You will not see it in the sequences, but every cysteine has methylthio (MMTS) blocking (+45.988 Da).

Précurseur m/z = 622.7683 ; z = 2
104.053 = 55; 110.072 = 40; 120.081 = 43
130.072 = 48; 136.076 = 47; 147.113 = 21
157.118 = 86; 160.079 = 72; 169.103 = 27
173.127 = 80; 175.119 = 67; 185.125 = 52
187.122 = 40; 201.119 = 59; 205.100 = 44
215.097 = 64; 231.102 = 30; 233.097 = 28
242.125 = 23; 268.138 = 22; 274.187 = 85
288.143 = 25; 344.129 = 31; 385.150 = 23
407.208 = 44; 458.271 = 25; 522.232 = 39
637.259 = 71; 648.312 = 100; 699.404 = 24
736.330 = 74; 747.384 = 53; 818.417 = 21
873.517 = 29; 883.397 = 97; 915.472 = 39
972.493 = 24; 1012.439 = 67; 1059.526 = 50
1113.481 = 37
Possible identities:
1) MTEFVDDTMR 99%
Modified residues: none; Monoisotopic mass: 1243.5213 Da; Precursor mass error: +0.6 ppm; Share of listed intensity explained: 37%; Bonds covered: 8 of 9; Measured neutral mass: 1243.522 Da
Fragment matches: immonium M at 104.053 | immonium F at 120.081 | y1 at 175.119 | a2 at 205.100 | b2 at 233.097 | b3-H2O at 344.129 | y3 at 407.208 | y4 at 522.232 | y5 at 637.259 | y6 at 736.330 | y7 at 883.397 | y8 at 1012.439 | y9 at 1113.481

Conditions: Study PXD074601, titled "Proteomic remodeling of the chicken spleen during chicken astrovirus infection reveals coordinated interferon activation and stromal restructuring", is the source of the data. The sample was sourced from Gallus gallus. Sample details: strain: specific-pathogen-free White Leghorn; material: spleen; time: 4 days post-infection. Digested with trypsin. The mass spectrometer used for acquisition was Q Exactive.